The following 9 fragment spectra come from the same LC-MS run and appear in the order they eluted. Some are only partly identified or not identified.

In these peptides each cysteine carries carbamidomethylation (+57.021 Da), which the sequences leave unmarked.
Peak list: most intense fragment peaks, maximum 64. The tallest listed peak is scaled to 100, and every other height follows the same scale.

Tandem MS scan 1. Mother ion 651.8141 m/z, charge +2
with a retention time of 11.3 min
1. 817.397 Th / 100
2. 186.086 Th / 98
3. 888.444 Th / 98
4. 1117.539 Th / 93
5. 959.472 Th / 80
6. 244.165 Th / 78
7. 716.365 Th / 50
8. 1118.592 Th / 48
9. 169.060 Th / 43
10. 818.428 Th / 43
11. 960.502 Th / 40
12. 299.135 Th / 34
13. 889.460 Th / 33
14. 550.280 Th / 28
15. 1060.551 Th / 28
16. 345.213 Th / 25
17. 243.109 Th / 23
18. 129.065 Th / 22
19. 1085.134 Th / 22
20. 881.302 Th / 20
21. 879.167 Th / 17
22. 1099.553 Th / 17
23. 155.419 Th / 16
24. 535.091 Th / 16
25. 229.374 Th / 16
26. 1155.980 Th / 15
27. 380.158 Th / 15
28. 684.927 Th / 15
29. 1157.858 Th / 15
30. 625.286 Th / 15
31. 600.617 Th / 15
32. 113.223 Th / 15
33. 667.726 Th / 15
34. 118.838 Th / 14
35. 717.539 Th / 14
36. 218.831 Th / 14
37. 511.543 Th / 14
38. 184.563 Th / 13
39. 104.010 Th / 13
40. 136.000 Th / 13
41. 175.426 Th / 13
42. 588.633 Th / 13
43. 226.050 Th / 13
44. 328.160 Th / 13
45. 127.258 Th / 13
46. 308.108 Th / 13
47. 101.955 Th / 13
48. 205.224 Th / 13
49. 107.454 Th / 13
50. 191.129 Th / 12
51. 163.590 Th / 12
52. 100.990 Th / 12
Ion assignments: 244.165 [y2], 345.213 [y3], 716.365 [y7], 817.397 [y8], 888.444 [y9], 959.472 [y10], 1117.539 [y12], 186.086 [b2], 243.109 [b3], 1099.553 [y12-H2O], 550.280 [y12-H2O++], 169.060 [b2-NH3]
Sequences that fit:
  GQGTAATGN[+0.9840]QATPK: 70%
  GQGTAATGNQ[+0.9840]ATPK: 30%
Neutral mass: 1301.614 Da

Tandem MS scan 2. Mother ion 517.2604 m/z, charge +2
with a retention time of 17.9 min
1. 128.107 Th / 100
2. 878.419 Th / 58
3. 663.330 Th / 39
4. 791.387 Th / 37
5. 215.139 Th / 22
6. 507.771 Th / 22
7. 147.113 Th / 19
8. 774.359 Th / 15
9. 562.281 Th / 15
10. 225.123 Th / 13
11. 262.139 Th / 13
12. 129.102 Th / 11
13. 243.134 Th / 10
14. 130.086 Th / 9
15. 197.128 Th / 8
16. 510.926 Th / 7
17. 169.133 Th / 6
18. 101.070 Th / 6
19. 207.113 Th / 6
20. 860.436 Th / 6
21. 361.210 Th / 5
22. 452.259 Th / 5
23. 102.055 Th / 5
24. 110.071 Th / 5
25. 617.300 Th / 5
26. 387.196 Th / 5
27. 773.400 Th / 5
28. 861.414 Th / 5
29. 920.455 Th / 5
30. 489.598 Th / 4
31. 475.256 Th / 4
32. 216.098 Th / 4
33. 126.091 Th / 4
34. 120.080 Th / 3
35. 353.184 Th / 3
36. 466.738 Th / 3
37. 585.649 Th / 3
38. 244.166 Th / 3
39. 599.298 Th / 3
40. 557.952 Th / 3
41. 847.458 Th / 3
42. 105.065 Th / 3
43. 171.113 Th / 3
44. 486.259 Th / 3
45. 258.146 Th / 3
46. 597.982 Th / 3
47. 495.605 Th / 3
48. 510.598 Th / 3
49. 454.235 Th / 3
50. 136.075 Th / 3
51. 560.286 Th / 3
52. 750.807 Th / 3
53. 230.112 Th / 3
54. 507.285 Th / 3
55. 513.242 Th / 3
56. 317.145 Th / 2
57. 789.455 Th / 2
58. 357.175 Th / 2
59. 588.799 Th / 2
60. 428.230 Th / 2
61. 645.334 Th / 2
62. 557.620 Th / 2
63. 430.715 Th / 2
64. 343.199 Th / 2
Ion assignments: 147.113 [y1], 262.139 [y2], 361.210 [y3], 562.281 [y5], 663.330 [y6], 791.387 [y7], 878.419 [y8], 243.134 [b2], 129.102 [y1-H2O], 130.086 [y1-NH3], 774.359 [y7-NH3], 387.196 [y7-H2O++], 225.123 [b2-H2O], 353.184 [b3-H2O], 128.107 [a1], 215.139 [a2], 343.199 [a3], 216.098 [int(SQ)], 230.112 [int(QT)], 317.145 [int(SQT)], 101.070 [Q immonium]
Sequences that fit:
  [+42.0106]-LSQTSNVDK: 99%
Monoisotopic mass: 1032.5088 Da; Neutral mass: 1032.506 Da

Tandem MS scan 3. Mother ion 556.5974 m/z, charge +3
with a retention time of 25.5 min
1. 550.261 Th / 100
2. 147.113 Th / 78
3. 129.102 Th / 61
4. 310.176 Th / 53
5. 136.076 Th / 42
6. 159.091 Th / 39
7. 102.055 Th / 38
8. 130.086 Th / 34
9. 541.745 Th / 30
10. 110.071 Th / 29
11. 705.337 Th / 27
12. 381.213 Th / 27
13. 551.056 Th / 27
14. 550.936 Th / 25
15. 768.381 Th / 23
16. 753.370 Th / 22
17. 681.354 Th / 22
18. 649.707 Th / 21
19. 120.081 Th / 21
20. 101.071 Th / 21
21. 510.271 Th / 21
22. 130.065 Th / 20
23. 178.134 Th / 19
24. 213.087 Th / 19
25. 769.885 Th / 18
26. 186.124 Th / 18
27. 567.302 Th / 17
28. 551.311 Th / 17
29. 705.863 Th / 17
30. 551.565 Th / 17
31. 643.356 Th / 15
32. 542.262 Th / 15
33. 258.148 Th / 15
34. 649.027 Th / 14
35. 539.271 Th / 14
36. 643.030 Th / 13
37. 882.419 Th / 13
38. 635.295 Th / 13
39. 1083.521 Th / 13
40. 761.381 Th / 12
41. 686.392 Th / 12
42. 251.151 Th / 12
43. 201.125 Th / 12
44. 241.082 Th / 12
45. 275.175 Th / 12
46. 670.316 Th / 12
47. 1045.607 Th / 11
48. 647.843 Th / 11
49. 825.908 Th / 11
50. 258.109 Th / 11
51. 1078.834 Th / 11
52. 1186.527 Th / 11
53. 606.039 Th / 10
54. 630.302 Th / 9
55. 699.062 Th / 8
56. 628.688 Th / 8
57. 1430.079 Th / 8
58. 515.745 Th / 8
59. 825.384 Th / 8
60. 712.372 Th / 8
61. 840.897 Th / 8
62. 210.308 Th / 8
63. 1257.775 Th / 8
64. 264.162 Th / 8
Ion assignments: 147.113 [y1], 310.176 [y2], 381.213 [y3], 567.302 [y4], 768.381 [y6], 705.337 [y11++], 258.109 [b2], 129.102 [y1-H2O], 130.086 [y1-NH3], 241.082 [b2-NH3], 510.271 [b4-NH3], 541.745 [b9-H2O++], 670.316 [b11-H2O++], 101.071 [a1], 550.261 [p-H2O+++], 102.055 [E immonium], 136.076 [Y immonium], 159.091 [W immonium]
Sequences that fit:
  QELRENESNWAYK isolated at M+1: 90%
Monoisotopic mass: 1665.7747 Da; Neutral mass: 1666.770 Da (M+1 peak)

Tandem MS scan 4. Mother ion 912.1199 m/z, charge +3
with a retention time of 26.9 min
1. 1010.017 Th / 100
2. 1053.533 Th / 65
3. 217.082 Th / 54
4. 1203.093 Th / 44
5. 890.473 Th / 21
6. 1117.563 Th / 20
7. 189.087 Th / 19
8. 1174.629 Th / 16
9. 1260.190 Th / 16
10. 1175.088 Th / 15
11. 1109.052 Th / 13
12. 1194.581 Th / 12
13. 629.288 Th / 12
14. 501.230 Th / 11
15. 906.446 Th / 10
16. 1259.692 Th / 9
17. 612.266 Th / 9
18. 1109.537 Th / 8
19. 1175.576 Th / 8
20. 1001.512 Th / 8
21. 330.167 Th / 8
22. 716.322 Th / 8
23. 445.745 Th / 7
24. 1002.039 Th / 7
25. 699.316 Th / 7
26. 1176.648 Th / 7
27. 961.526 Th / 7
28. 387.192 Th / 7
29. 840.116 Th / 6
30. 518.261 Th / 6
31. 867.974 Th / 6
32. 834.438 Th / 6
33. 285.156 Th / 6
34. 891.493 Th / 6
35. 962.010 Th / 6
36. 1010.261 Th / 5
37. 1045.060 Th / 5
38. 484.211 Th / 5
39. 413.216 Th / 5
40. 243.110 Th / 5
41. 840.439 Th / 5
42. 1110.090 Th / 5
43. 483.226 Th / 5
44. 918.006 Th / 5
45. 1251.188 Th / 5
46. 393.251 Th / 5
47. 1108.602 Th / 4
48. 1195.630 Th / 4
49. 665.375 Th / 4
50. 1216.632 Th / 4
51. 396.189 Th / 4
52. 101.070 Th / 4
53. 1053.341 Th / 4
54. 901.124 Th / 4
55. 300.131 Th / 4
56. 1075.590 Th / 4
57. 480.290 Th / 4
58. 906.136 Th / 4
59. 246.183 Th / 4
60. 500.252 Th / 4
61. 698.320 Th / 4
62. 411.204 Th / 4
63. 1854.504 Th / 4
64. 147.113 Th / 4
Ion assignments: 147.113 [y1], 246.183 [y2], 393.251 [y3], 890.473 [y8], 445.745 [y8++], 1010.017 [y19++], 1053.533 [y20++], 1117.563 [y21++], 1203.093 [y23++], 217.082 [b2], 330.167 [b3], 387.192 [b4], 501.230 [b5], 629.288 [b6], 716.322 [b7], 1001.512 [y9-NH3], 1109.052 [y21-NH3++], 1194.581 [y23-NH3++], 483.226 [b5-H2O], 484.211 [b5-NH3], 612.266 [b6-NH3], 698.320 [b7-H2O], 189.087 [a2], 906.446 [p-NH3+++], 243.110 [int(NQ)], 285.156 [int(LGN)], 300.131 [int(GNQ)], 413.216 [int(LGNQ)], 101.070 [Q immonium]
Sequences that fit:
  SELGNQSPSTSSRQVTGQPQNASFVK: 90%
Monoisotopic mass: 2733.3318 Da; Neutral mass: 2733.338 Da

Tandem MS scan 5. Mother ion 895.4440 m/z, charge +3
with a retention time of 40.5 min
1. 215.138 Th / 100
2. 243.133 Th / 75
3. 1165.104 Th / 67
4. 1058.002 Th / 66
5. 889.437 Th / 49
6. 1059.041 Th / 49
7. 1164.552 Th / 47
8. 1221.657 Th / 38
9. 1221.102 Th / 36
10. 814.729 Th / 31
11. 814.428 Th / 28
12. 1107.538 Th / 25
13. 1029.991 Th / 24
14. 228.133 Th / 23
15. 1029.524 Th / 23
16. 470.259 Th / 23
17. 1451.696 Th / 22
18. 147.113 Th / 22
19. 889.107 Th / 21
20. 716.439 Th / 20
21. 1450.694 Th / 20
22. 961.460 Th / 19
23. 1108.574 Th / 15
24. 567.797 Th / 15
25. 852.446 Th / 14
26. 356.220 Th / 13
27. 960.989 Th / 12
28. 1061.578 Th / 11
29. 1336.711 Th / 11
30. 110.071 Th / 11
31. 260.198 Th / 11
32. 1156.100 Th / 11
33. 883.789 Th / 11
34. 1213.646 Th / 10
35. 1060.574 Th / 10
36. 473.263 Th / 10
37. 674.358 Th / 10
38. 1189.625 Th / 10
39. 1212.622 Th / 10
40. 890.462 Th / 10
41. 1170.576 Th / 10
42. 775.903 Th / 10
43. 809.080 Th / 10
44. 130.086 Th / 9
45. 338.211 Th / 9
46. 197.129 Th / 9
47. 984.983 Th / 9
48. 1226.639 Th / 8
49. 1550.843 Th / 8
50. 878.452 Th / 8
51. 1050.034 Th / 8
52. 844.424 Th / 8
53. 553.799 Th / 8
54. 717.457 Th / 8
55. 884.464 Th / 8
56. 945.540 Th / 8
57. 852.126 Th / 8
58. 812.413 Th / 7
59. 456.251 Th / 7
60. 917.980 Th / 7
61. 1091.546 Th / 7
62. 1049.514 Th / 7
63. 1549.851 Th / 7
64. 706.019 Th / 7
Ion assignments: 147.113 [y1], 260.198 [y2], 716.439 [y6], 473.263 [y8++], 1450.694 [y12], 1058.002 [y18++], 1107.538 [y19++], 1164.552 [y20++], 1221.102 [y21++], 243.133 [b2], 356.220 [b3], 470.259 [b4], 567.797 [b10++], 812.413 [b14++], 130.086 [y1-NH3], 814.428 [y7-NH3], 338.211 [b3-H2O], 215.138 [a2], 889.107 [p-H2O+++], 889.437 [p-NH3+++], 228.133 [int(IN)], 110.071 [H immonium], 1451.696 [y12 isotope]
Sequences that fit:
  EIINVGHSFHVNFEDNDNRSVLK isolated at M+1: 90%
Monoisotopic mass: 2682.3150 Da; Neutral mass: 2683.310 Da (M+1 peak)

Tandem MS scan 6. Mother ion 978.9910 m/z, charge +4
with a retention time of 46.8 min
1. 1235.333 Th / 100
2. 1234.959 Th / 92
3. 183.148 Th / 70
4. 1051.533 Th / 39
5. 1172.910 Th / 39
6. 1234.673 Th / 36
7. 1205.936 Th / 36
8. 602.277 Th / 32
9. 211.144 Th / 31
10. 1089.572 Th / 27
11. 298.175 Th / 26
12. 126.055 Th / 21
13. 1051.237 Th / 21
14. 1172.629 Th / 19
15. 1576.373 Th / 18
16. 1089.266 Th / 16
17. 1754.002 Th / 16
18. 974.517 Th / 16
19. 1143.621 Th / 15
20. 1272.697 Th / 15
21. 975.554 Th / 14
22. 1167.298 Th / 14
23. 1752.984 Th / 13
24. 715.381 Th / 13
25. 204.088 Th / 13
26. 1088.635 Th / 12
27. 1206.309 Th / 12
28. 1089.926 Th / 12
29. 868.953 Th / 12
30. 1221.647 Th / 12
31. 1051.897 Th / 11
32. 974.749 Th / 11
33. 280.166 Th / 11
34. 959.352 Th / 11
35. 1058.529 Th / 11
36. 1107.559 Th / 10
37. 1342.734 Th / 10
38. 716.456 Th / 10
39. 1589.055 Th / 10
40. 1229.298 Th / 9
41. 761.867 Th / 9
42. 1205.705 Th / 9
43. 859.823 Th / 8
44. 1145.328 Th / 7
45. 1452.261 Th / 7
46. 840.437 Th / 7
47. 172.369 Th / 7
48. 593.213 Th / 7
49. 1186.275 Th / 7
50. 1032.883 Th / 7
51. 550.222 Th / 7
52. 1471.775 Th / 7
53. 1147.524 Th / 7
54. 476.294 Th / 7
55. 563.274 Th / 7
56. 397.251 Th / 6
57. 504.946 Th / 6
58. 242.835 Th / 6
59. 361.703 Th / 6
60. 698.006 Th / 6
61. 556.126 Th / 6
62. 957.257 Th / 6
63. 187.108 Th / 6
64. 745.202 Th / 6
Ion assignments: 1107.559 [y19++], 1051.533 [y28+++], 1172.910 [y31+++], 1205.936 [y32+++], 1234.959 [y33+++], 211.144 [b2], 298.175 [b3], 397.251 [b4], 1471.775 [b14], 280.166 [b3-H2O], 840.437 [b8-H2O], 183.148 [a2], 974.749 [p-NH3++++]
Sequences that fit:
  PISVSYNPATAKEIIN[+0.9840]VGHSFHVNFEDNDNRSVLK: 30%
  PISVSYNPATAKEIINVGHSFHVNFEDNDNRSVLK isolated at M+1: 10%
  PISVSYN[+0.9840]PATAKEIINVGHSFHVNFEDNDNRSVLK: 5%
  PISVSYNPATAKEIINVGHSFHVNFEDN[+0.9840]DNRSVLK: 5%
  something else: 50%
Neutral mass: 3911.935 Da

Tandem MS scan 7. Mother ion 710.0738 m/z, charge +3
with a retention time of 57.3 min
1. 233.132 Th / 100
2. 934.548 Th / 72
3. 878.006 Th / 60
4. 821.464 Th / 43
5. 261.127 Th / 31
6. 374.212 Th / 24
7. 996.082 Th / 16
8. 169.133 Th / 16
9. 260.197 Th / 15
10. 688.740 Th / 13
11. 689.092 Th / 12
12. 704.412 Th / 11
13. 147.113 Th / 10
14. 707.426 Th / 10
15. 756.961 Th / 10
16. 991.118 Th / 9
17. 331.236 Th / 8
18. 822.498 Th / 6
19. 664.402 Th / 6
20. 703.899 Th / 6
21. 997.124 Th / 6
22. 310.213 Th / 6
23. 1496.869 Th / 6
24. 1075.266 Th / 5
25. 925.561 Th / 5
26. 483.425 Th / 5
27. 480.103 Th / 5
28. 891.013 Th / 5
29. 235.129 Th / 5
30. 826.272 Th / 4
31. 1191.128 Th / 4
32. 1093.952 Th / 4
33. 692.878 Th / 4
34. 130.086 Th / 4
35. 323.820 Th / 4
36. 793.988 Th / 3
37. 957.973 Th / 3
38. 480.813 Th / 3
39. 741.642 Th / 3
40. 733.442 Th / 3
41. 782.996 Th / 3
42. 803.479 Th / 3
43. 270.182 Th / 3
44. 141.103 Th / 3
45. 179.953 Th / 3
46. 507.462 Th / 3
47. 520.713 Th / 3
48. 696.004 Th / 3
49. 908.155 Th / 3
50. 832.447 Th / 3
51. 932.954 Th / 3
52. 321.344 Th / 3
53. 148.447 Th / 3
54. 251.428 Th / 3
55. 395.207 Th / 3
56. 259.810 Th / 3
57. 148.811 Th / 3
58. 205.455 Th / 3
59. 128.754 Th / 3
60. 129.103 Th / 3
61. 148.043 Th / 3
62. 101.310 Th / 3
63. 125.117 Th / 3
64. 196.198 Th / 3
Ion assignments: 147.113 [y1], 260.197 [y2], 331.236 [y3], 821.464 [y14++], 878.006 [y15++], 934.548 [y16++], 261.127 [b2], 374.212 [b3], 129.103 [y1-H2O], 130.086 [y1-NH3], 310.213 [b3-CH4SO], 233.132 [a2], 688.740 [p-CH4SO+++]
Sequences that fit:
  M[+15.9949]ILLEVNNRIIEETLALK: 90%
Monoisotopic mass: 2127.1973 Da; Neutral mass: 2127.200 Da

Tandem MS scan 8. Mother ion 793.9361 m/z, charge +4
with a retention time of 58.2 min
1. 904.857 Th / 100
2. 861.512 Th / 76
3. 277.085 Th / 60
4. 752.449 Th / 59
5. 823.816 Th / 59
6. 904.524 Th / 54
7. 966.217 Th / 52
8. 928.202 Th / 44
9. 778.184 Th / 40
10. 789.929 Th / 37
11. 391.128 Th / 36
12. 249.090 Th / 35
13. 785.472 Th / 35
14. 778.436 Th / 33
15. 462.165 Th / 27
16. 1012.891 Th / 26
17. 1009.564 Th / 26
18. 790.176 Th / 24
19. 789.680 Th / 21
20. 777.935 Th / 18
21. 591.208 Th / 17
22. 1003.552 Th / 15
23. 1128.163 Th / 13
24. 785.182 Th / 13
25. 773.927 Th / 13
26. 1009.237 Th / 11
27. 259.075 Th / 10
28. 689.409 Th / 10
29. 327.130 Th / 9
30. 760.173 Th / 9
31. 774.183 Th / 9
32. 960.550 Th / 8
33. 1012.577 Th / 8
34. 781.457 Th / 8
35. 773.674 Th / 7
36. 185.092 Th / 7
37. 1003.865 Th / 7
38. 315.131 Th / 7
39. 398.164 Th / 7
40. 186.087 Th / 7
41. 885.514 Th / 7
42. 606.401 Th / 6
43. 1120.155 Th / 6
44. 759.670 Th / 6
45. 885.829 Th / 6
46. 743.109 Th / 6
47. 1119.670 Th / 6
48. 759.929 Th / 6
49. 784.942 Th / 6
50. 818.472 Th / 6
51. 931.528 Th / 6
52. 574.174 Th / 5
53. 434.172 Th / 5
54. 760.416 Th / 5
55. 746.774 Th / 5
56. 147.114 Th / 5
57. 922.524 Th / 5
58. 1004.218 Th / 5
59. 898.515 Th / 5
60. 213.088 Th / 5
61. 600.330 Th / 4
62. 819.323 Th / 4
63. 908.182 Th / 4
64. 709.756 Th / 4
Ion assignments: 147.114 [y1], 606.401 [y11++], 1128.163 [y20++], 752.449 [y20+++], 785.472 [y21+++], 823.816 [y22+++], 861.512 [y23+++], 904.524 [y24+++], 928.202 [y25+++], 966.217 [y26+++], 1009.237 [y27+++], 277.085 [b2], 391.128 [b3], 462.165 [b4], 591.208 [b5], 819.323 [b7], 213.088 [b2-CH4SO], 259.075 [b2-H2O], 327.130 [b3-CH4SO], 398.164 [b4-CH4SO], 249.090 [a2], 434.172 [a4], 777.935 [p-CH4SO++++], 789.680 [p-NH3++++], 186.087 [int(NA)], 315.131 [int(ENA)], 778.184 [p-CH4SO++++ isotope], 778.436 [p-CH4SO++++ 2nd isotope], 789.929 [p-NH3++++ isotope], 790.176 [p-NH3++++ 2nd isotope], 904.857 [y24+++ isotope], 1009.564 [y27+++ isotope]
Sequences that fit:
  M[+15.9949]ENAELDVPIQSVFTRDLASIARLRIAK: 90%
Monoisotopic mass: 3171.7074 Da; Neutral mass: 3171.715 Da

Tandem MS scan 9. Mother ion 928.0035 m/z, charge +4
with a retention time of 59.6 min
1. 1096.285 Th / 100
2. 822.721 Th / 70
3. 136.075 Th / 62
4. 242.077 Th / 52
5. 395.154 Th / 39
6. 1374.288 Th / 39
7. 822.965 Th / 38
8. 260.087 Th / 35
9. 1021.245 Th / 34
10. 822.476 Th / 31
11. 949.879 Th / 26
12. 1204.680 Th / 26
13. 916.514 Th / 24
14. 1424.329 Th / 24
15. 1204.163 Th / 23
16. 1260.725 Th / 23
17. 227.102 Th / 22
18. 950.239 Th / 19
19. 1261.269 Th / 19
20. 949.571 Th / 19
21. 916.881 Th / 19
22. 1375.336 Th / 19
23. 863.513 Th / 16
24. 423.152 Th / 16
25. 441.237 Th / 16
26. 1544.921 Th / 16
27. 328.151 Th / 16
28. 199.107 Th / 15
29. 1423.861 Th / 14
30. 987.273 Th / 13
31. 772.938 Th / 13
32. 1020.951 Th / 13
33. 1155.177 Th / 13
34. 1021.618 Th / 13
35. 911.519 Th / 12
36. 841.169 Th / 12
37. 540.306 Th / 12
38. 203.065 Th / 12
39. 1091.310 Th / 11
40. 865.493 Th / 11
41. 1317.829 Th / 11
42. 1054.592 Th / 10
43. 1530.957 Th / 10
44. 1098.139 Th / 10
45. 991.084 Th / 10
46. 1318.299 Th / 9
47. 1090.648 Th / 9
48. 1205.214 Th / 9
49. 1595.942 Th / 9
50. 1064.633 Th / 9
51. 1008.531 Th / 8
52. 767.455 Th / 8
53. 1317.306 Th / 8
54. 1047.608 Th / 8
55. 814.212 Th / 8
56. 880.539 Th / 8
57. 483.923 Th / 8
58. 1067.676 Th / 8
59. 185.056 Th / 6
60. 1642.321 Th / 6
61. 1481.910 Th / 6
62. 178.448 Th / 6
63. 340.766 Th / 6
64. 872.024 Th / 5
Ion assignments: 772.938 [y13++], 865.493 [y15++], 1054.592 [y18++], 1204.163 [y21++], 1260.725 [y22++], 1374.288 [y24++], 916.514 [y24+++], 1096.285 [y29+++], 203.065 [b2], 260.087 [b3], 423.152 [b4], 1204.680 [y10-NH3], 185.056 [b2-H2O], 242.077 [b3-H2O], 395.154 [a4], 328.151 [int(PET)], 441.237 [int(PETL)], 540.306 [int(PETLV)], 136.075 [Y immonium]
Sequences that fit:
  DSGYPETLVNLIVLSQHLGKPPEVTNRYLSQLK: 90%
Monoisotopic mass: 3707.9887 Da; Neutral mass: 3707.985 Da

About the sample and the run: Sample organism: Homo sapiens. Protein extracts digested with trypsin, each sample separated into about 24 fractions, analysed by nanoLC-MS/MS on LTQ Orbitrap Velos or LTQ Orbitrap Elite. Cleaved with trypsin. Method used for fragmentation: HCD.